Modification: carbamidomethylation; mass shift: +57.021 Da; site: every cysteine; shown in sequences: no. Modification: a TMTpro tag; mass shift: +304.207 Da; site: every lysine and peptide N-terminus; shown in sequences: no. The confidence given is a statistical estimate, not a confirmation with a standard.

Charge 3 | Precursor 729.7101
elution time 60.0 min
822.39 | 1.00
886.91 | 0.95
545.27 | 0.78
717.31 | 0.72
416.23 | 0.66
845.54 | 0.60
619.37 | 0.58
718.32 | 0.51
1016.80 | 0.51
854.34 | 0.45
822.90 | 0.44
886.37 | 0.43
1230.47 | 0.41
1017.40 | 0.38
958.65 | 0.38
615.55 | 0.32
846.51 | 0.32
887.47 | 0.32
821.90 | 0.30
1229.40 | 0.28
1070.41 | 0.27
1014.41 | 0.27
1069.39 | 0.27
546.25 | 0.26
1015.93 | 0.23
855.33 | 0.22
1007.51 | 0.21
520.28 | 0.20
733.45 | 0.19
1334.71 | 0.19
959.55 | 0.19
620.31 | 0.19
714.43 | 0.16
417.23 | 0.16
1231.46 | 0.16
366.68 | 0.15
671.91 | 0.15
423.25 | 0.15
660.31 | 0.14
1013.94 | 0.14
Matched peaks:
ion	m/z
y4	416.23
y5 +E	545.27
y6 +D	660.31
y7 +G	717.31
y8 +H	854.34
y10 +SQ	1069.39
y11 +C	1229.40
y11^2	615.55
y12^2 +I	671.91
b2 +NT	520.28
b3 +V	619.37
b4^2 +L	366.68
b5 +L	845.54
b5^2	423.25
b6 +I	958.65
b12^2	822.39
b13^2 +E	886.91
b4-H2O	714.43
y4 M+1	417.23
y5 M+1	546.25
b3 M+1	620.31
b5 M+1	846.51
y8 M+1	855.33
b6 M+1	959.55
Best match: NTVLLICSQHGDEPSGR (confident, 99%)
Formula: C85[13C]7H152N26[15N]2O31S | Theoretical neutral mass: 2186.1075 Da | Precursor mass error: +0.5 ppm | Backbone bonds with an ion: 11 of 16 | Source protein: Putative carboxypeptidase (KY5_7109, A0A291QKS6) | Species: Streptomyces formicae | Neutral mass: 2186.108 Da | Order not shown by the fragments: N1-T2, S8-Q9, P14-R17

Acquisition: In terms of species, the sample is from Streptomyces formicae. Conditions of this sample: material: whole-cell biomass; medium: SFM agar; time: 5 days growth. Proteolysis: trypsin. The instrument in this experiment was Orbitrap Eclipse; ions were fragmented by CID. Fragment masses are of low resolution, good to about 0.5 m/z.